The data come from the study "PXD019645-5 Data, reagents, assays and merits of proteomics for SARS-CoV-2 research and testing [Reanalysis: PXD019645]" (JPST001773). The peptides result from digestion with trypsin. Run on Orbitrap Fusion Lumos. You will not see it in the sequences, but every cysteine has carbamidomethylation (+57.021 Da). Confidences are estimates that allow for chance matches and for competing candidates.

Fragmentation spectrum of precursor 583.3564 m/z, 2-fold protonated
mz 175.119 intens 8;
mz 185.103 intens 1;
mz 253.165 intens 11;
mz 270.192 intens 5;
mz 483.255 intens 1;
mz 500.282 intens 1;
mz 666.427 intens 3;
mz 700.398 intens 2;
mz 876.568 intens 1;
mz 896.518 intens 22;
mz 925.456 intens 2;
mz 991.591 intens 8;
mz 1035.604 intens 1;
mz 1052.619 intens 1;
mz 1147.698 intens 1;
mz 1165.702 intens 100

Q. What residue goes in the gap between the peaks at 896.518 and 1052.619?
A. Measured gap 156.101 versus residue mass 156.101: a match to arginine (R).

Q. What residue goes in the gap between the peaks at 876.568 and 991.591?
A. Peak-to-peak difference 115.023; matches aspartate (D), residue mass 115.027.

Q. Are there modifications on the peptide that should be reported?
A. The answer is no.

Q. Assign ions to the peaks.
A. y1 = 175.119, y4 = 500.282, y6 = 700.398, y8 = 896.518, y9 = 1052.619, b2 = 270.192, b6 = 666.427, b8 = 876.568, b9 = 991.591, y4-NH3 = 483.255, b2-NH3 = 253.165, p = 1165.702

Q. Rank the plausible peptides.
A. IRPVSLPIDR (99%)